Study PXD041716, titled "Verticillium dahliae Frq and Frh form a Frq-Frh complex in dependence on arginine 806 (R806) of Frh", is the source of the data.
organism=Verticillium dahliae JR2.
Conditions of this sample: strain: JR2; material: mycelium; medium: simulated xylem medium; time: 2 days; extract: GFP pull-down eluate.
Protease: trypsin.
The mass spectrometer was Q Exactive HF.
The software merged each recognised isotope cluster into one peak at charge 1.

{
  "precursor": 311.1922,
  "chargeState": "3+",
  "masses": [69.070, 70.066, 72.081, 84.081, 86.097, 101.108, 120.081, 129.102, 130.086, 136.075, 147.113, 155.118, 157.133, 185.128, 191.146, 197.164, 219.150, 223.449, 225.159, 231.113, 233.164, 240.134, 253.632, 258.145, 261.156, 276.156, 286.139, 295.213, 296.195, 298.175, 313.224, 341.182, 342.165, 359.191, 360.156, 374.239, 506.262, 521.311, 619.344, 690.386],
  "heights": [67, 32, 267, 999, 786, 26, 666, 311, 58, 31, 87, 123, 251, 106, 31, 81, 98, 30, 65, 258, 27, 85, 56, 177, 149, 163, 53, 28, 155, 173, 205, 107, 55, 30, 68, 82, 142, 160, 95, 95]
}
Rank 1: AIKIVMEK (confidence 99%)
Modifications: none
Molecular formula: C42H78N10O11S
Monoisotopic mass: 930.5572 Da
Matched intensity: 60%
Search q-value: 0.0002
Cleavage: one end was not made by the enzyme
Residues whose order the peaks leave open: A1-I2, V5-M6
What each peak is: 147.113 (y1), 276.156 (y2), 506.262 (y4), 253.632 (y4^2+), 619.344 (y5), 185.128 (b2), 313.224 (b3), 129.102 (y1-18), 130.086 (y1-17), 258.145 (y2-18), 295.213 (b3-18), 296.195 (b3-17), 157.133 (a2), 72.081 (imm. V), 84.081 (imm. K-17), 86.097 (imm. L/I), 101.108 (imm. K)